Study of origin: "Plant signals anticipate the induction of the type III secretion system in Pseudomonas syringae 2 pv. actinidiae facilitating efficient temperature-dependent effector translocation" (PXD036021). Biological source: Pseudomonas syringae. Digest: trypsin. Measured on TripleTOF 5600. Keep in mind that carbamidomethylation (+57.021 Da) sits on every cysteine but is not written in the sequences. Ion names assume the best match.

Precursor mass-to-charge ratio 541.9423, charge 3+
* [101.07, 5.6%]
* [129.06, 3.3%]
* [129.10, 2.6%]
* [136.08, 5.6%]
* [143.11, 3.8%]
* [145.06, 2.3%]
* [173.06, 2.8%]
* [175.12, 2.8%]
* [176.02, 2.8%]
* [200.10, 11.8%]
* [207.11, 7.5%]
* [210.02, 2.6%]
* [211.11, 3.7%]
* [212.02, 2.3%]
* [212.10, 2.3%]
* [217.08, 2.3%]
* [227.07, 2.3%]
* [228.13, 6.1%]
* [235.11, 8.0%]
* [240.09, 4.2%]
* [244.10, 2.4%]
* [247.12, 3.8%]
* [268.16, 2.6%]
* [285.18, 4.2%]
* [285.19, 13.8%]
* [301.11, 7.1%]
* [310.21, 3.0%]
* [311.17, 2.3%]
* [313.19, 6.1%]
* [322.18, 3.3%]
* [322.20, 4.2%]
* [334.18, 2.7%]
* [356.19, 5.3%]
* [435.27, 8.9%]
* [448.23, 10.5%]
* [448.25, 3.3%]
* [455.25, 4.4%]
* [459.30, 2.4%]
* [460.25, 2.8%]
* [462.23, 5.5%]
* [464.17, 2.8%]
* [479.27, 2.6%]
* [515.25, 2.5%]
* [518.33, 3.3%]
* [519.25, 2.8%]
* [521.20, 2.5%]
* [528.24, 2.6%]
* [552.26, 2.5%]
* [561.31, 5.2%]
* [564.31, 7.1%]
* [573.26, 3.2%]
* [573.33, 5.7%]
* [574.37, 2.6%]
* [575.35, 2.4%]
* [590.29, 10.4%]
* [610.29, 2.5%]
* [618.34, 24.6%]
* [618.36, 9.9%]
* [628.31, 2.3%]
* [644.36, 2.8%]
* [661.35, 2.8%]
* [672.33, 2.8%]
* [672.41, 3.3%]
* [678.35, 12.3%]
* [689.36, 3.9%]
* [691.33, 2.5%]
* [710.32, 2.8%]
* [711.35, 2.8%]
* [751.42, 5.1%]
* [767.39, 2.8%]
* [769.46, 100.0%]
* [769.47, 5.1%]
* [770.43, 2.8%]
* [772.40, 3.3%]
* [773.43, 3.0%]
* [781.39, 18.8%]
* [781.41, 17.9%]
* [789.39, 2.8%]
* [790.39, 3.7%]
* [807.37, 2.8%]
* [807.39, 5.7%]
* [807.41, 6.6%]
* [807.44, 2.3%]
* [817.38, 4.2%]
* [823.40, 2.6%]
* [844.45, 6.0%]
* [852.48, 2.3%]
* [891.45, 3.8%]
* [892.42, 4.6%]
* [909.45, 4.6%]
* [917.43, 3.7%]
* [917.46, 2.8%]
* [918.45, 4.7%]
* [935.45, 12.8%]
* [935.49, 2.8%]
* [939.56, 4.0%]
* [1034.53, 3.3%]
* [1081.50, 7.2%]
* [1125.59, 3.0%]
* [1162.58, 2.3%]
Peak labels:
- 175.12: y1
- 435.27: y3
- 564.31: y4
- 678.35: y5
- 807.41: y6
- 935.45: y7
- 1034.53: y8
- 1162.58: y9
- 235.11: b2
- 334.18: b3
- 462.23: b4
- 590.29: b5
- 689.36: b6
- 789.39: y6-H2O
- 790.39: y6-NH3
- 917.46: y7-H2O
- 918.45: y7-NH3
- 573.26: b5-NH3
- 672.33: b6-NH3
- 207.11: a2
- 101.07: immonium Q
- 136.08: immonium Y
Proposed peptide: AYVQQVQENEIFR - confident, 99%
Modified residues: none
Formula: C72H110N20O23
Calculated monoisotopic mass: 1622.8053 Da
Intensity explained: 22%
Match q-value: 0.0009
Observed mass: 1622.805 Da